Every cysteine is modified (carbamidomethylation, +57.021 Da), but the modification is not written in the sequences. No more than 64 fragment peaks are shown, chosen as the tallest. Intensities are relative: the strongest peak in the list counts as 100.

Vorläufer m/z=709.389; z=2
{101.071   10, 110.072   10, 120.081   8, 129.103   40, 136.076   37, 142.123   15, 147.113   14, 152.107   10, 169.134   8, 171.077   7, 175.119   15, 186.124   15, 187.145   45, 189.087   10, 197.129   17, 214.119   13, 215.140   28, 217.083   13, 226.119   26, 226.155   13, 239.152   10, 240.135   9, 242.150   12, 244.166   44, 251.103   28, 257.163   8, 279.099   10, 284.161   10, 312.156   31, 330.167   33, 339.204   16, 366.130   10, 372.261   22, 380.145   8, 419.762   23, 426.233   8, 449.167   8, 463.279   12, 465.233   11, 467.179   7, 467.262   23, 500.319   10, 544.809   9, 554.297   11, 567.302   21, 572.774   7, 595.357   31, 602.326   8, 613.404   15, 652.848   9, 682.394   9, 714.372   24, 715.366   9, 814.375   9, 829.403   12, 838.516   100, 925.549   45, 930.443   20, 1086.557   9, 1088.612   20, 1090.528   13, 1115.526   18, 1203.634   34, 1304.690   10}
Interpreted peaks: y1 147.113; y2 244.166; y3 372.261; y4 500.319; y5 613.404; y7 838.516; y7 2+ 419.762; y8 925.549; y8 2+ 463.279; y9 1088.612; y9 2+ 544.809; y10 1203.634; y10 2+ 602.326; y11 1304.690; y11 2+ 652.848; b2 215.140; b3 330.167; y1-H2O 129.103; y2-H2O 226.155; b2-H2O 197.129; b3-H2O 312.156; a2 187.145; internal-TD-CO 189.087; internal-TD 217.083; internal-PQ 226.119; internal-QL 242.150; internal-YS 251.103; internal-QK 257.163; internal-DY 279.099; internal-PQL 339.204; internal-DYS 366.130; internal-TDY 380.145; internal-SPQL 426.233; internal-TDYS 467.179; internal-PQLQ 467.262; internal-PQLQK 595.357; Imm-Q 101.071; Imm-Y 136.076
Putative IDs:
  LTDYSPQLQKPK (firm)
Mods: none; Elemental formula: C64H104N16O20; Calculated mass: 1416.7613 Da; Intensity explained: 73%; Backbone bonds with an ion: 10 of 11; Source protein: Ornithine transcarbamylase, mitochondrial (OTC, P00480); Position in protein: 342-353; Protein's organism: Homo sapiens; Observed mass: 1416.763 Da; Stretches of unproven order: P6-Q7

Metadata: The sample analysed here came from Homo sapiens. Sample conditions: material: liver tissue; method: LC-MS/MS, Q Exactive HF. Frag. method: HCD.